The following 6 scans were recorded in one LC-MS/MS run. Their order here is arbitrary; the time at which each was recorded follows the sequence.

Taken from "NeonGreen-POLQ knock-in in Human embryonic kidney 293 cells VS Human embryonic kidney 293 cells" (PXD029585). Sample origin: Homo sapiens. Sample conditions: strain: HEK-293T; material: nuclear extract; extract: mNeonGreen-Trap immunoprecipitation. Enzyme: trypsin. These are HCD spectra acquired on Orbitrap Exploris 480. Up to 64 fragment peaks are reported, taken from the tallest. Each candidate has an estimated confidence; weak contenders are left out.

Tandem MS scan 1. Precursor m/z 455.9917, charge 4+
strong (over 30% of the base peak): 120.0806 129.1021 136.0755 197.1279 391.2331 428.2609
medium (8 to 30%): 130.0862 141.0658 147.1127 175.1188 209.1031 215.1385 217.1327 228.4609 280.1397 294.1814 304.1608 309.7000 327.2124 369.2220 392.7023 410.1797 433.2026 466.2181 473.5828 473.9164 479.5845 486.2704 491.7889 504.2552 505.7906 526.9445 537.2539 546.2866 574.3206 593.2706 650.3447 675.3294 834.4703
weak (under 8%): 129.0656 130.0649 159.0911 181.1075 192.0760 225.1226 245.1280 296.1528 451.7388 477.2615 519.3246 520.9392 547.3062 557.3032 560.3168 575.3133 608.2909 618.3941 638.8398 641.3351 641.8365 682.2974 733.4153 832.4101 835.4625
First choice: ELAAHWAAHTDVKPFK (confident)
Annotated peaks: 147.1127 (y1); 294.1814 (y2); 391.2331 (y3); 519.3246 (y4); 618.3941 (y5); 309.7000 (y5++); 733.4153 (y6); 834.4703 (y7); 486.2704 (y8++); 557.3032 (y10++); 650.3447 (y11++); 479.5845 (y12+++); 526.9445 (y14+++); 129.1021 (y1-H2O); 130.0862 (y1-NH3); 477.2615 (y8-H2O++); 641.3351 (y11-H2O++); 641.8365 (y11-NH3++); 225.1226 (b2-H2O); 504.2552 (b5-H2O); 832.4101 (b8-H2O); 593.2706 (b11-H2O++); 215.1385 (a2); 451.7388 (precursor-NH3++++); 280.1397 (AAH internal); 466.2181 (AAHW internal); 120.0806 (imm F); 159.0911 (imm W)
RT (min): 41.0

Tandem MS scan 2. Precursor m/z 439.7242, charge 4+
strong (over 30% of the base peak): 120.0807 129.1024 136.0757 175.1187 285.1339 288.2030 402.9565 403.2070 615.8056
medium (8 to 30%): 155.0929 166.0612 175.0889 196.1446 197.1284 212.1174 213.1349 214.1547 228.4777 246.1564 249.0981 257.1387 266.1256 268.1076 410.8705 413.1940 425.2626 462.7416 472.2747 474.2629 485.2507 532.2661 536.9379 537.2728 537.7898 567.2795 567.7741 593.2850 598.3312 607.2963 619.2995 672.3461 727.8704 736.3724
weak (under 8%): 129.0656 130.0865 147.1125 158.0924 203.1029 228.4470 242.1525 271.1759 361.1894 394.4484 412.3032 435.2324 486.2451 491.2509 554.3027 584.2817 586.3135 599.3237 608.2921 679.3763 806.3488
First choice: FHQLPYREMEHLR (confident)
Annotated peaks: 175.1187 (y1); 288.2030 (y2); 425.2626 (y3); 213.1349 (y3++); 554.3027 (y4); 567.2795 (y8++); 615.8056 (y9++); 410.8705 (y9+++); 672.3461 (y10++); 736.3724 (y11++); 491.2509 (y11+++); 536.9379 (y12+++); 402.9565 (y12++++); 285.1339 (b2); 413.1940 (b3); 158.0924 (y1-NH3); 271.1759 (y2-NH3); 537.2728 (y4-NH3); 607.2963 (y9-NH3++); 727.8704 (y11-NH3++); 462.7416 (b7-H2O++); 593.2850 (b9-NH3++); 257.1387 (a2); 266.1256 (HQ internal); 806.3488 (PYREME internal); 120.0807 (imm F); 136.0757 (imm Y); 403.2070 (y12++++ iso1)
RT (min): 38.9

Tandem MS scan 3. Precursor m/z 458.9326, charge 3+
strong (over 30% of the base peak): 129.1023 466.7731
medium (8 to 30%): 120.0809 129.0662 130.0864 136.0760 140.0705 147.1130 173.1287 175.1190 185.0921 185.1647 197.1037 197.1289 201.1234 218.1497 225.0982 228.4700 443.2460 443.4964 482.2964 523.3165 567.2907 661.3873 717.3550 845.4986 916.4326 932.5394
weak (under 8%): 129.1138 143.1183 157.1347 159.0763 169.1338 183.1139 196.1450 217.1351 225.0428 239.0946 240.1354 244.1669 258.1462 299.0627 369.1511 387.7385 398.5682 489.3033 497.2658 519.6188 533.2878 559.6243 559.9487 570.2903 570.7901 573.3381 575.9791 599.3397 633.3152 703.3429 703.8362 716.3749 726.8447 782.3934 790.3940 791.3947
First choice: ETVLSALKEKEK (confident)
Annotated peaks: 147.1130 (y1); 533.2878 (y4); 661.3873 (y5); 387.7385 (y6++); 845.4986 (y7); 932.5394 (y8); 466.7731 (y8++); 523.3165 (y9++); 443.2460 (b4); 129.1023 (y1-H2O); 130.0864 (y1-NH3); 258.1462 (y2-H2O)
RT (min): 34.5

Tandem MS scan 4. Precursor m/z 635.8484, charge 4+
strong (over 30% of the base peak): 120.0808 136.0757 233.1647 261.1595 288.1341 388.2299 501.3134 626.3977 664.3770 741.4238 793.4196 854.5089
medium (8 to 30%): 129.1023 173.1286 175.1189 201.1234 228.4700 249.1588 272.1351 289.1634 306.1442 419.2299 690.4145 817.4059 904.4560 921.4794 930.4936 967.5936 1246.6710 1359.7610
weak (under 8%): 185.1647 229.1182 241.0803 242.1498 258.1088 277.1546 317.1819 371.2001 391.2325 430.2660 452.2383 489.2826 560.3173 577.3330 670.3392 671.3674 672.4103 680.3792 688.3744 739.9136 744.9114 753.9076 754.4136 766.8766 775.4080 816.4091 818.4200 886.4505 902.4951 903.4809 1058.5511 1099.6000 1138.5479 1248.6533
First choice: FISTKLPDKTVEFLQEYIVNR (confident)
Annotated peaks: 175.1189 (y1); 289.1634 (y2); 388.2299 (y3); 501.3134 (y4); 664.3770 (y5); 793.4196 (y6); 921.4794 (y7); 261.1595 (b2); 577.3330 (b5); 690.4145 (b6); 902.4951 (b8); 1359.7610 (b12); 680.3792 (b12++); 753.9076 (b13++); 272.1351 (y2-NH3); 371.2001 (y3-NH3); 775.4080 (y6-H2O); 904.4560 (y7-NH3); 452.2383 (y7-H2O++); 672.4103 (b6-H2O); 671.3674 (b12-H2O++); 744.9114 (b13-H2O++); 930.4936 (b16-NH3++); 233.1647 (a2); 173.1286 (IS-CO internal); 201.1234 (IS internal); 229.1182 (VE internal); 242.1498 (LQ internal); 249.1588 (YI-CO internal); 258.1088 (QE internal); 277.1546 (YI internal); 317.1819 (STK internal); 430.2660 (ISTK internal); 670.3392 (PDKTVE internal); 120.0808 (imm F); 136.0757 (imm Y); 754.4136 (b13++ iso1)
RT (min): 80.5

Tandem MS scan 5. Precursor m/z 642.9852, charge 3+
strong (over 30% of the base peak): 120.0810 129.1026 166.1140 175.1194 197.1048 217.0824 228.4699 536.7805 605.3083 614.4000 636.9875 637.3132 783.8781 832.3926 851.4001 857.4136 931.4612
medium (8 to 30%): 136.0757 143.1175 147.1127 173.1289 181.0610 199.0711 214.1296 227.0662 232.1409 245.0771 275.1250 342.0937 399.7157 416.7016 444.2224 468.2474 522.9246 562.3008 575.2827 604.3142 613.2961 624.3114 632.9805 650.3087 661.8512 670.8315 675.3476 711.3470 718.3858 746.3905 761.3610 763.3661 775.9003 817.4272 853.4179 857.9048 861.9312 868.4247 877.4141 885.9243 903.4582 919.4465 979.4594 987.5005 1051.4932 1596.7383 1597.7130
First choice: GRFPESSAVQSSSFERR (confident)
Annotated peaks: 175.1194 (y1); 166.1140 (y2++); 868.4247 (y7); 670.8315 (y12++); 783.8781 (y14++); 522.9246 (y14+++); 857.4136 (y15++); 214.1296 (b2); 761.3610 (b7); 832.3926 (b8); 416.7016 (b8++); 931.4612 (b9); 1596.7383 (b15); 851.4001 (y7-NH3); 979.4594 (y8-NH3); 575.2827 (y10-NH3++); 197.1048 (b2-NH3); 636.9875 (precursor-H2O+++); 637.3132 (precursor-NH3+++); 199.0711 (ES-H2O internal); 217.0824 (ES internal); 120.0810 (imm F)
RT (min): 35.4

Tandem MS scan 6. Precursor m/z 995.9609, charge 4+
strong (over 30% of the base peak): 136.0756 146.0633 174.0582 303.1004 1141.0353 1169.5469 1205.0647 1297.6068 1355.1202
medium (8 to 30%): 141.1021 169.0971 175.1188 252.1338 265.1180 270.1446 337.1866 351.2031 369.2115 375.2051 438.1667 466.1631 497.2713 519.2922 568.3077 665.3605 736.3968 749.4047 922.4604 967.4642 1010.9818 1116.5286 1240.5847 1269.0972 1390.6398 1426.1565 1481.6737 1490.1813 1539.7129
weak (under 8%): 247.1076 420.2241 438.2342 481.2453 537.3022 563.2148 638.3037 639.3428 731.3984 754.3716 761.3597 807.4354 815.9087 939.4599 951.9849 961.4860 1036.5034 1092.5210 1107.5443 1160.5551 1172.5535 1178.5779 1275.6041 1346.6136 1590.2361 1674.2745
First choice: (ac)-MEYPAPATVQAADGGAAGPYSSSELLEGQEPDGVRFDR (confident)
Annotated peaks: 175.1188 (y1); 749.4047 (y6); 375.2051 (y6++); 961.4860 (y8); 481.2453 (y8++); 1275.6041 (y11); 638.3037 (y11++); 815.9087 (y14++); 967.4642 (y17++); 1010.9818 (y18++); 1092.5210 (y19++); 1141.0353 (y20++); 1169.5469 (y21++); 1205.0647 (y22++); 1240.5847 (y23++); 1269.0972 (y24++); 1297.6068 (y25++); 1355.1202 (y26++); 1390.6398 (y27++); 1426.1565 (y28++); 1490.1813 (y29++); 1539.7129 (y30++); 1590.2361 (y31++); 1674.2745 (y33++); 1116.5286 (y33+++); 1172.5535 (y35+++); 174.0582 (b1); 303.1004 (b2); 466.1631 (b3); 563.2148 (b4); 731.3984 (y6-H2O); 1346.6136 (y26-NH3++); 1481.6737 (y29-NH3++); 146.0633 (a1); 438.1667 (a3); 141.1021 (PA-CO internal); 169.0971 (PA internal); 252.1338 (PAT-H2O internal); 270.1446 (PAT internal); 337.1866 (PAPA internal); 369.2115 (PATV internal); 438.2342 (PAPAT internal); 497.2713 (PATVQ internal); 537.3022 (PAPATV internal); 568.3077 (PATVQA internal); 136.0756 (imm Y)
RT (min): 86.2